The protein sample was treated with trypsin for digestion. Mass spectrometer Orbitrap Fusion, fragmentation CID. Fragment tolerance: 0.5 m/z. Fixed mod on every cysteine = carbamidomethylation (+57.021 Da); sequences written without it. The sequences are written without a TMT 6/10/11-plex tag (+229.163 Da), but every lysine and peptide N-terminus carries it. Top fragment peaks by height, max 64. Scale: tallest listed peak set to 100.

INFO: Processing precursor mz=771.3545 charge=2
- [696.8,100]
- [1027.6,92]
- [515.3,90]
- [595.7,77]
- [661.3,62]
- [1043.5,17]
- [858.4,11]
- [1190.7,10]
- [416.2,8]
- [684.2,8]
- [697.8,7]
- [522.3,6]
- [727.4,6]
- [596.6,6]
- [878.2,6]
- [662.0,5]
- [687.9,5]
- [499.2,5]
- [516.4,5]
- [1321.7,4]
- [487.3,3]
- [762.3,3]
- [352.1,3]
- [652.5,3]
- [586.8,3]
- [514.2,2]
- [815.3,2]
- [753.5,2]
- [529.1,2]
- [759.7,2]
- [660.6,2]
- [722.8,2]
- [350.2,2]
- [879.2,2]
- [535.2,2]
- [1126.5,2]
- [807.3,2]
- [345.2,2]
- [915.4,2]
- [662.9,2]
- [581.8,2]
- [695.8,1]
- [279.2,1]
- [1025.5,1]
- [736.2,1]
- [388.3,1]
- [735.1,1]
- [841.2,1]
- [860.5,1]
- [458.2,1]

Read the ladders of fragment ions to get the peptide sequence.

Taking the precursor at m/z 771.3545 with its charge of 2+, we get a neutral mass of 1540.694 Da.

Stepping through the y ions from the C-terminus, beginning from water plus a proton (19.018):
y? 352.1: +333.1 = a gap, perhaps F + W, or M(+15.99) + W
y? 499.2: +147.1 = F
y? 684.2: +185.0 = a gap, perhaps A + N, or G + Q
y? 815.3: +131.1 = M
y? 1027.6: +212.3 = a gap, perhaps D + P, or L/I + V
From the final y ion to the full peptide (MH+): 514.1 = a gap, perhaps E + R, or V + W, after taking off the terminal +229.16

We read the b series from the N-terminus, starting from a proton (1.007):
b1 345.2: +344.2 = D with the terminal +229.16
b2 416.2: +71.0 = A
b3 515.3: +99.1 = V
b5 727.4: +212.1 = a gap, perhaps D + P, or L/I + V
b6 858.4: +131.0 = M
b7 915.4: +57.0 = G
b8 1043.5: +128.1 = Q
b9 1190.7: +147.2 = F
b10 1321.7: +131.0 = M
The gap from the last b ion to the whole peptide (MH+, less water) is 202.0, which corresponds to a gap, perhaps A + M, or D + S, or T + T

Reading, N- to C-terminus: DAV[212.1 Da]MGQFM[202.0 Da] (unresolved stretches are given as masses).

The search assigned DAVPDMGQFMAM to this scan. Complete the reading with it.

The gap of 212.1 is PD, calculated 212.080.
The gap of 202.0 is AM, calculated 202.078.
Whole peptide: calculated 1540.693 Da, measured 1540.694.

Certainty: very strong
Identified fragments:
b1 345.2
y3 352.1
a2 388.3
b2 416.2
a3 487.3
y4 499.2
b3 515.3
b3 isotope 516.4
y6 684.2
b5 727.4
p-H2O^2+ 762.3
y7 815.3
b6 858.4
b7 915.4
b8-H2O 1025.5
y9 1027.6
b8 1043.5
b9 1190.7
b10 1321.7